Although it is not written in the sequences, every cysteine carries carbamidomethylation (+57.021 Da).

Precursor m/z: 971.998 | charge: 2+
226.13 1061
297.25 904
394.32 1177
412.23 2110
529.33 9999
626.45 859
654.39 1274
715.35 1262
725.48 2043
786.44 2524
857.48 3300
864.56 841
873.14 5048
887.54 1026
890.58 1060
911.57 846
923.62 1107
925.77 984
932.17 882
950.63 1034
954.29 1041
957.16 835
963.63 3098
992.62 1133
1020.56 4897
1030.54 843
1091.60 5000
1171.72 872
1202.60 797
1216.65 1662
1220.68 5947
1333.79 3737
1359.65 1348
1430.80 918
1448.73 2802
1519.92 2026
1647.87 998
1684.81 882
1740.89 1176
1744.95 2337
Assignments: 529.33 y5; 626.45 y6-H2O; 715.35 y7; 786.44 y8; 857.48 y9; 873.14 y18++; 923.62 b10; 1020.56 y10; 1091.60 y11; 1202.60 y12-H2O; 1220.68 y12; 1333.79 y13; 1430.80 y14-H2O; 1448.73 y14; 1519.92 y15; 1647.87 y17; 1740.89 a19; 1744.95 y18
Possible identities:
1. VVPGAADLEAYAAADPSGLR (near certain)
Modified residues: none
Molecular formula: C85H135N23O29
Theoretical neutral mass: 1941.9796 Da
Explained intensity: 67%
Neutral mass: 1941.981 Da
Order not fixed by the main ion series: G4-A5, A14-D15, P16-R20

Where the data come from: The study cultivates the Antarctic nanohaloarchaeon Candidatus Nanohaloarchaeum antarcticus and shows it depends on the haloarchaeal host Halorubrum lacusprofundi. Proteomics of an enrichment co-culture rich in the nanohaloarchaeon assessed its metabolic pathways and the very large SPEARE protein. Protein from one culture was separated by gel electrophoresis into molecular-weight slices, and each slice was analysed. Sample conditions: run type: fraction series; organism: Candidatus Nanohaloarchaeum antarcticus with Halorubrum lacusprofundi (enrichment co-culture); material: cells (whole cell protein extract); extract: SDS-PAGE gel slice, in-gel trypsin digest; fraction: gel slice 95-175 kDa. Cleaved with trypsin. The instrument was Orbitrap Fusion Lumos. MS2 resolution: low (0.5 m/z tolerance).